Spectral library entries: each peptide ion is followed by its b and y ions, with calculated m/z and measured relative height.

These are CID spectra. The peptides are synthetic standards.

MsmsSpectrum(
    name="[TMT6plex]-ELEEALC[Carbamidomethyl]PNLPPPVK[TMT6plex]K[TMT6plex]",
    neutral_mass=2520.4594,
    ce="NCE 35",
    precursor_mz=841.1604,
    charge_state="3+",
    productMz=[562.3838,1123.7604,1074.5339,724.4737,1398.7136,914.5032,1026.7075,513.8574,801.4192,929.6548,465.3311,832.6021,1285.6295,618.9258,804.4890,376.2757,730.3821,1025.5922,601.3395,896.5496,1073.6028,733.5336,961.0709,359.2128,472.2969,675.9473,861.0311,1236.8444,1447.9401,1082.1343],
    int=[100,67,51,31,30,27,24,20,16,14,12,11,9,8,8,7,7,6,5,5,5,3,3,2,2,2,2,2,2,1],
    assignment=["y6^2","y6","b7","y9^2","b10","b6","y5","y5^2","b5","y4","y4^2","y3","b9","y7^2","y10^2","y1","b4","y14^2","b3","y12^2","b15^2","y2","y13^2","b1","b2","y8^2","y11^2","y7","y9","y15^2"]
)

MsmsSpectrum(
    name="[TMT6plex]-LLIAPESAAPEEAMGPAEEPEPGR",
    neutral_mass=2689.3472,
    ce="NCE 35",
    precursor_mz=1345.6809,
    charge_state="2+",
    productMz=[1595.7006,640.4595,569.4224,1095.6611,456.3383,1038.4851,1666.7377,1240.5626,1024.6240,555.2885,1824.8069,981.4636,1169.5255,953.5869,1652.8767,866.5549,1737.7748,1369.6052,1450.7991,684.3311,1521.8362,1025.9547,1709.8982,1321.7565,1953.8495,685.3063,813.3737,1498.6478,884.4108,1061.4733,1174.5574,458.2358,737.5123,1192.7139,1806.9509,1877.9880,749.8276,798.3539,833.8725,869.3911,912.9070,977.4283],
    int=[100,97,72,71,42,36,35,33,30,26,23,22,22,18,18,17,17,16,16,13,13,10,10,9,7,4,4,4,3,3,3,2,2,2,2,2,1,1,1,1,1,1],
    assignment=["y15","b4","b3","b9","b2","y10","y16","y12","b8","y5","y18","y9","y11","b7","b14","b6","y17","y13","b12","y6","b13","y20^2","b15","b11","y19","y13^2","y7","y14","y8","y21^2","y23^2","y4","b5","b10","b16","b17","y14^2","y15^2","y16^2","y17^2","y18^2","y19^2"]
)

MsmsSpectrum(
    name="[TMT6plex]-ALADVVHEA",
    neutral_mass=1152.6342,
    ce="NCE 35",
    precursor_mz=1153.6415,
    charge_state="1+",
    productMz=[798.4922,1064.5938,600.3555,699.4238,935.5512,485.3285,853.4414,414.2914,669.3203,740.3574,356.1565],
    int=[100,94,68,62,51,6,6,4,2,2,1],
    assignment=["b6","b8","b4","b5","b7","b3","y8","b2","y6","y7","y3"]
)

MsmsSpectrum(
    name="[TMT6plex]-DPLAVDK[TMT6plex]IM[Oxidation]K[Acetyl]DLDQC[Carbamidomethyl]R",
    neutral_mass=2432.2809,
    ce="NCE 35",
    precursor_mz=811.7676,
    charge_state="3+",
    productMz=[840.4664,986.0473,1045.0527,463.2082,691.3192,871.9918,345.1971,797.4182,655.9078,729.4255,599.3658,976.4517,626.3711,1130.0919,725.4395,928.5338,1050.0765,346.1632,555.3340,578.2351,904.4658,939.9844,1123.4871,854.9316,1627.9493,335.1496,442.2499,562.2472,814.4783,996.5264,488.7295,618.7892,1236.5712],
    int=[100,81,70,68,67,66,45,28,23,14,12,12,11,10,8,8,7,6,6,6,6,6,5,3,3,2,2,2,2,2,1,1,1],
    assignment=["b6","b13^2","y15^2","y3","y5","b11^2","b1","y10^2","b8^2","b9^2","b7^2","y7","b4","b15^2","b5","b12^2","b14^2","y5^2","b3","y4","y12^2","y13^2","y8","y11^2","b10","y2","b2","y8^2","b10^2","y14^2","y7^2","y9^2","y9"]
)